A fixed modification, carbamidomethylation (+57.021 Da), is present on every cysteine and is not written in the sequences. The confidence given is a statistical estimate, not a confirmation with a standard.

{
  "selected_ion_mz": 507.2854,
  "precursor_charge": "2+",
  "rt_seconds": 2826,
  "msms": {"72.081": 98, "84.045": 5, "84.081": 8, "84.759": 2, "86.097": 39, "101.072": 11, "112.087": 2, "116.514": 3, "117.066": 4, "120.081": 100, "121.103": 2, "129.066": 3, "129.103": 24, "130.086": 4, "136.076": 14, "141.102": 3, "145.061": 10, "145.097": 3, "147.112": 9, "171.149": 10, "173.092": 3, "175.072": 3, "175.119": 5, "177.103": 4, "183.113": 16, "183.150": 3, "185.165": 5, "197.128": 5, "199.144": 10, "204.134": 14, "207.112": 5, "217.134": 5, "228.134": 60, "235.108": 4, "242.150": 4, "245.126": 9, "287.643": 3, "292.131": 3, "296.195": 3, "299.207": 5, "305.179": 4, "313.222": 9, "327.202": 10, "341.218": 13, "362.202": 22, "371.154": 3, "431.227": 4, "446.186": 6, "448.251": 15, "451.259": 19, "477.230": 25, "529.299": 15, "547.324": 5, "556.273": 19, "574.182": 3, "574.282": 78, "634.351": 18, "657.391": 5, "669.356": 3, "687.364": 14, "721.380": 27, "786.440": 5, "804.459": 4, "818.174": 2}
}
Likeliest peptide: QVVIDPSQK
Confidence: 0.75
Close rivals: QVVIPDSQK [0.25]
These differ by one swap of neighbours.
Observed mass: 1012.556 Da
Matched peaks, taking the likeliest candidate:
  147.11 y1
  362.20 y3
  574.28 y5
  287.64 y5^2
  687.36 y6
  786.44 y7
  228.13 b2
  327.20 b3
  129.10 y1-H2O
  130.09 y1-NH3
  556.27 y5-H2O
  669.36 y6-H2O
  634.35 b6-H2O
  721.38 b7-H2O
  101.07 a1
  299.21 a3
  171.15 int. VV-CO
  199.14 int. VV
  72.08 Imm-V
  84.05 Imm-Q-NH3
  84.08 Imm-K-NH3
  86.10 Imm-L/I

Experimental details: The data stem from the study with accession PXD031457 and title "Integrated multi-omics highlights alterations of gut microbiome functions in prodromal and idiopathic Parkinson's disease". Experimental condition: organism: human gut metagenome; material: feces. Proteins were proteolysed with trypsin. The experiment used Q Exactive HF as its mass spectrometer.